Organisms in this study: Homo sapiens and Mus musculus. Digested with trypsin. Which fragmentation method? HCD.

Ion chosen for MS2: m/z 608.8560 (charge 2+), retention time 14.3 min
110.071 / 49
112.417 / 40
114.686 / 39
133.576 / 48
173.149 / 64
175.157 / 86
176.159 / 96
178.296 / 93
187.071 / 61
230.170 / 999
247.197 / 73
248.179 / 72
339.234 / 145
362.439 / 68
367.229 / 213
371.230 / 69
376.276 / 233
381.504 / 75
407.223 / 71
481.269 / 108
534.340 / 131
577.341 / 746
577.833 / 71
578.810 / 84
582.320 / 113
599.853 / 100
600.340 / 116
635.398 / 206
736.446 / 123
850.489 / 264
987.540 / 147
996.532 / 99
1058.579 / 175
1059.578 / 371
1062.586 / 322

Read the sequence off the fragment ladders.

The 2+ precursor ion, m/z 608.8560, has neutral mass 1215.697 Da.

In the y series, reading runs from the C-terminus and begins at water plus a proton (19.018):
y1 376.276: +357.258 = K(+229.16)
y3 534.340: +158.064 = tentatively A + S, or G + T, order unknown
y4 635.398: +101.058 = T
y5 736.446: +101.048 = T
y6 850.489: +114.043 = N
Step from the final y ion to the whole peptide (MH+): 366.22 = H with the terminal +229.16

Take a proton (1.007) as the start and read the b series from the N-terminus:
b1 367.229: +366.222 = H with the terminal +229.16
b2 481.269: +114.040 = N
b3 582.320: +101.051 = T

Putting the steps together: [+229.1629]-HNTT<gap 158.064>K[+229.1629]. This is not a full sequence.

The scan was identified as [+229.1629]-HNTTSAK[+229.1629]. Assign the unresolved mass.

SA accounts for the 158.064 gap (calc. 158.069).
Whole peptide: calculated 1215.698 Da, measured 1215.697.

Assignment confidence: 98%
Ion assignments: y1 (376.276); y3 (534.340); y4 (635.398); y5 (736.446); y6 (850.489); b1 (367.229); b2 (481.269); b3 (582.320); a1 (339.234); precursor-H2O++ (599.853); precursor-NH3++ (600.340); imm(H) (110.071); intact tag (230.170)